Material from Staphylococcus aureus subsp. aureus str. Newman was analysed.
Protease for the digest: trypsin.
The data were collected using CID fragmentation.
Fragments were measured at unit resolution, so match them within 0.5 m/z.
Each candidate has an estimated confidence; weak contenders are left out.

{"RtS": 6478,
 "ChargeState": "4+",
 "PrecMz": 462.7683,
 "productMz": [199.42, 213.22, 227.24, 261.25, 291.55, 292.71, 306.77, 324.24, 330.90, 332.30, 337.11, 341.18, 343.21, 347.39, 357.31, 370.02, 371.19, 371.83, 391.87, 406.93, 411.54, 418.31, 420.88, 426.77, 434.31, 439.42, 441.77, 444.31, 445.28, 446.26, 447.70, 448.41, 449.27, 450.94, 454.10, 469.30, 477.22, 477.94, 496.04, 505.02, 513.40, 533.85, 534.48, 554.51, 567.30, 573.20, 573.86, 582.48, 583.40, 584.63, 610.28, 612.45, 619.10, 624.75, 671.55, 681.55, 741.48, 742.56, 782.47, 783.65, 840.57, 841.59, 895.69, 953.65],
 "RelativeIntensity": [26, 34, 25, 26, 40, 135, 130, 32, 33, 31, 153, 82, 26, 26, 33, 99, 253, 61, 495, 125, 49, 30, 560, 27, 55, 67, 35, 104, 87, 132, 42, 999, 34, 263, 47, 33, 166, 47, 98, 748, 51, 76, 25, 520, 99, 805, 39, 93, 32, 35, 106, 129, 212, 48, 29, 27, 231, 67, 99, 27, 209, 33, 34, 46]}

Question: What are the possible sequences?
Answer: MGRPAVEVILTVLHAGGK (very strong)

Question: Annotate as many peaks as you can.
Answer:
448.41,y9²⁺
573.20,y17³⁺
505.02,y10²⁺
420.88,b8²⁺
554.51,y11²⁺
391.87,y8²⁺
371.19,b7²⁺
741.48,b7
619.10,y12²⁺
840.57,b8
477.22,b9²⁺
337.11,y10³⁺
446.26,y13³⁺
306.77,b6²⁺
612.45,b6
370.02,y11³⁺
782.47,y8
496.04,y10-H2O²⁺ or y15-H2O³⁺
582.48,y6
742.56,b7 M+1
513.40,b5
953.65,b9
895.69,y9
841.59,b8 M+1
469.30,y5
583.40,y6 M+1
332.30,y4
783.65,y8 M+1
261.25,y3

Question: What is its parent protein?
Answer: DNA gyrase subunit B (gyrB, P0A0K8), residues 94 to 111 (shared; other genes: 3).

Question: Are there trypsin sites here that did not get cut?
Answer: None.

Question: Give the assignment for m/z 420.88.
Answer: It is b8²⁺ at m/z 420.88: the first 8 residues (MGRPAVEV), charge 2+.

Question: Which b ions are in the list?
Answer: b5, b6, b7, b8 and b9.